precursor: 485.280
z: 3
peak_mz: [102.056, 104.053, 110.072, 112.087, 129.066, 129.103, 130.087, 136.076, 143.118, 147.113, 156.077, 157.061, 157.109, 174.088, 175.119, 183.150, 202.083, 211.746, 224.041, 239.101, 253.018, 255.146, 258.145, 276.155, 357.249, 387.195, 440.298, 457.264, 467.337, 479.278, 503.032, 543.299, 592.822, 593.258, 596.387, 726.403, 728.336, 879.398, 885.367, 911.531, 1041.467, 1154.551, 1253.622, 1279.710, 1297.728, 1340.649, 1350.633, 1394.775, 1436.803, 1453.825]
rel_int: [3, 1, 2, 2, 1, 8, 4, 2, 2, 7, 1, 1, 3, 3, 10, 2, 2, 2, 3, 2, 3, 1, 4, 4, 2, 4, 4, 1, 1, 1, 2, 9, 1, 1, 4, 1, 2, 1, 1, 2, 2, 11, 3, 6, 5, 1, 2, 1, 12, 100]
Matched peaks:
1453.825,p
175.119,y1
543.299,y4
1279.710,b12
1297.728,y12
596.387,b6
387.195,y3
440.298,b4
157.109,y1-H2O
728.336,y6-NH3
911.531,b9
112.087,immonium R-NH3
479.278,p-H2O^3
592.822,y11^2
Best match: RIAVVGLSDRPDR (99%)
Modified residues: none
Formula: C61H108N22O19
Calculated mass: 1452.8161 Da
Share of listed intensity explained: 60%
Cleavages seen: 7 of 12
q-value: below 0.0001
From protein: Uncharacterized protein YneT (yneT, Q45065)
Location: 18-30
Organism: Bacillus subtilis

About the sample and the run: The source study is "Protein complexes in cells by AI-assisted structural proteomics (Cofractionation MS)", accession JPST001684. organism=Bacillus subtilis subsp. subtilis str. 168. Recorded for this sample: strain: 168. Proteolysis was carried out with trypsin. Instrument for these spectra: Q Exactive.